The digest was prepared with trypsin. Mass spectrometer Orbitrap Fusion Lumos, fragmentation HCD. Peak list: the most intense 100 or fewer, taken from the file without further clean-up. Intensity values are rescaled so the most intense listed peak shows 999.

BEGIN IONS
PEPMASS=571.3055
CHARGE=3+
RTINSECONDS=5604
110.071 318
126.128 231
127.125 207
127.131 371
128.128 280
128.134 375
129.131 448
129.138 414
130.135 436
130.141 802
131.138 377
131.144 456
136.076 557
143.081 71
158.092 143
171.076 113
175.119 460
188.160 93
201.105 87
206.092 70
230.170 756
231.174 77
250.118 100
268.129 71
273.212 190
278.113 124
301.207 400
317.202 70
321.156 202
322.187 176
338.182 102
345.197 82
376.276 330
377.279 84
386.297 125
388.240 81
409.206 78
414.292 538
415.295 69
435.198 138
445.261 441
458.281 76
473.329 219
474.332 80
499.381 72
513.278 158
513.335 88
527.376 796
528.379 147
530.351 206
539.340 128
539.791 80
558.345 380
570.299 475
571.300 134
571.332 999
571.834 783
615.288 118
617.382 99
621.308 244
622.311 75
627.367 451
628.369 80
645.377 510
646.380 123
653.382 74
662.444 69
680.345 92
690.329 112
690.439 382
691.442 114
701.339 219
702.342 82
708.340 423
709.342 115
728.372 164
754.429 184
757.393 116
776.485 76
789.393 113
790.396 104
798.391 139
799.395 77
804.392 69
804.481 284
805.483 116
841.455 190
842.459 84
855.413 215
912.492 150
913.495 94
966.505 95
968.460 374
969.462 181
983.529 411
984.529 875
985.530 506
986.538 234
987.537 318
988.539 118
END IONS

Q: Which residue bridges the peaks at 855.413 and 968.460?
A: The gap amounts to 113.047; the matching residue is proline (P) with oxidation at residue mass 113.048.

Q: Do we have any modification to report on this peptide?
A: Yes, report a TMT 6/10/11-plex tag on the N-terminus and oxidation on P7.

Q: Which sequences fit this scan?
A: [TMT6plex]-SAGISVP[Oxidation]GPMGPSGPR, strong, 90%

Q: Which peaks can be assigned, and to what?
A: reporter ion 126.13, reporter ion 127.13, reporter ion 127.13, reporter ion 128.13, reporter ion 128.13, reporter ion 129.13, reporter ion 129.14, reporter ion 130.14, reporter ion 130.14, reporter ion 131.14, reporter ion 131.14, y(1)-NH3 158.09, y(1) 175.12, cleaved tag 230.17, cleaved tag 13C 231.17, internal P[Oxidation]GP 268.13, b(1) 317.20, b(2) 388.24, b(3) 445.26, y(5) 513.28, a(4) 530.35, b(4) 558.35, a(5) 617.38, b(5)-H2O 627.37, b(5)-H2O 13C 628.37, b(5) 645.38, b(5) 13C 646.38, y(7) 701.34, y(7) 13C 702.34, y(8) 798.39, y(8) 13C 799.40, y(9) 855.41, y(10) 968.46, y(10) 13C 969.46